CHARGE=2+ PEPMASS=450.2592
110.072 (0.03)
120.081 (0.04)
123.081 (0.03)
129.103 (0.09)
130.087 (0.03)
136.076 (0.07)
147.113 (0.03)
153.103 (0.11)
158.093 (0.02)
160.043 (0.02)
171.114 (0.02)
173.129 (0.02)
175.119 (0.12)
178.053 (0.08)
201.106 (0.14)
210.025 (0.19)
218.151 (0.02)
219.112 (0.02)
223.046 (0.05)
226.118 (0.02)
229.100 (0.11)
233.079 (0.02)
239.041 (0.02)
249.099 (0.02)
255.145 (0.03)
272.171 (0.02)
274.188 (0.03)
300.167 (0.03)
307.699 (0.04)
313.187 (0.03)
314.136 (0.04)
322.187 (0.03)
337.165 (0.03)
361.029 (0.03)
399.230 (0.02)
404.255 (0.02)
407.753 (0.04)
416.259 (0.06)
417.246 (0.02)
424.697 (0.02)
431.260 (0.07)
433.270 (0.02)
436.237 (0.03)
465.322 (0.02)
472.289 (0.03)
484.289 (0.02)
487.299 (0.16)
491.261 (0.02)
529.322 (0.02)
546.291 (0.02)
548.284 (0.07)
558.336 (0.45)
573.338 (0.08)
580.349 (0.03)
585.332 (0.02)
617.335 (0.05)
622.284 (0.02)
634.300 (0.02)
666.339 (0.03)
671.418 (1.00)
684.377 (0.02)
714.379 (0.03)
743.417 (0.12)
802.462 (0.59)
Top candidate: PMLAAVAAR, confident
Calculated mass: 898.5059 Da
Share of listed intensity explained: 58%
Residues the ladder does not order: V6-A8
Marked peaks:
158.093 y1-NH3
171.114 AV internal
175.119 y1
201.106 a2
229.100 b2
300.167 y3-NH3
313.187 AAVA internal
399.230 y4-NH3
416.259 y4
487.299 y5
558.336 y6
671.418 y7
802.462 y8

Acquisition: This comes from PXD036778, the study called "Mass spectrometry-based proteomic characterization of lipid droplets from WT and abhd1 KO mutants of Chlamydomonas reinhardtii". This one is from Chlamydomonas reinhardtii. Recorded for this sample: material: isolated lipid droplets; treatment: nitrogen starvation; genotype: wild type. The protease here was trypsin. Mass spectrometer used: Q Exactive HF.